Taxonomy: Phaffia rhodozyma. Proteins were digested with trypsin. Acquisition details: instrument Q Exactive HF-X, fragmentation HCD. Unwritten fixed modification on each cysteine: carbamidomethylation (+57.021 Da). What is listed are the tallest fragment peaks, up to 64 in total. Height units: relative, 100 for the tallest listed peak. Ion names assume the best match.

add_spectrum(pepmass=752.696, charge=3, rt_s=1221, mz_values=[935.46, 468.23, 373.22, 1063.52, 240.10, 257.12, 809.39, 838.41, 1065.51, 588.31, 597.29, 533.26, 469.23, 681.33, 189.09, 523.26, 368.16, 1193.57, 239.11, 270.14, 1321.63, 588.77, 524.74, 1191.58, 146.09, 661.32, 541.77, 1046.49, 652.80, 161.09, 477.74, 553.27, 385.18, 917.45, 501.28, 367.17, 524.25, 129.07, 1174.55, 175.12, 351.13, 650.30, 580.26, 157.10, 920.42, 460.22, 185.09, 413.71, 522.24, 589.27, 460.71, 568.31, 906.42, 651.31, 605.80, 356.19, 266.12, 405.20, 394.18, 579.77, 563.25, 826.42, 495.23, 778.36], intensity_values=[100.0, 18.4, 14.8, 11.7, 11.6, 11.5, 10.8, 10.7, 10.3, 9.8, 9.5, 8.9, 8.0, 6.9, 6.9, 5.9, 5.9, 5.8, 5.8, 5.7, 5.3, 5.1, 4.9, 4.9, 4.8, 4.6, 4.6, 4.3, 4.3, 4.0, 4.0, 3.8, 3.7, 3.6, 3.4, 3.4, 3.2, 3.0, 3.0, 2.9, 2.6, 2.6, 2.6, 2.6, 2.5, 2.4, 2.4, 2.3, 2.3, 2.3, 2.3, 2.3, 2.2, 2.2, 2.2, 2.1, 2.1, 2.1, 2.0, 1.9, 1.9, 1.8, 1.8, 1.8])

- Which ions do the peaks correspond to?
  175.12 = y1; 373.22 = y3; 501.28 = y4; 588.31 = y5; 838.41 = y7; 935.46 = y8; 468.23 = y8 2+; 1063.52 = y9; 1191.58 = y10; 189.09 = b2; 553.27 = b5; 681.33 = b6; 809.39 = b7; 405.20 = b7 2+; 469.23 = b8 2+; 1065.51 = b9; 533.26 = b9 2+; 1193.57 = b10; 597.29 = b10 2+; 1321.63 = b11; 661.32 = b11 2+; 356.19 = y3-NH3; 917.45 = y8-H2O; 1046.49 = y9-NH3; 523.26 = y9-H2O 2+; 1174.55 = y10-NH3; 651.31 = y11-H2O 2+; 270.14 = b3-H2O; 920.42 = b8-NH3; 460.22 = b8-H2O 2+; 460.71 = b8-NH3 2+; 524.25 = b9-H2O 2+; 524.74 = b9-NH3 2+; 588.77 = b10-NH3 2+; 652.80 = b11-NH3 2+; 161.09 = a2; 157.10 = internal PS-CO; 185.09 = internal PS; 257.12 = internal QQ; 266.12 = internal QH; 385.18 = internal QQQ; 394.18 = internal QHQ; 522.24 = internal QHQQ; 563.25 = internal PSYSQ

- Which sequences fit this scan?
  TSVQHQQQQQQPSYSQPTR
Chance of being right: 99%
Runners-up: none found

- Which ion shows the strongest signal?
  m/z 935.46 represents y8, namely the last 8 residues (PSYSQPTR), charge 1+.

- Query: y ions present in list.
  y1, y3, y4, y5, y7, y8, y9 and y10.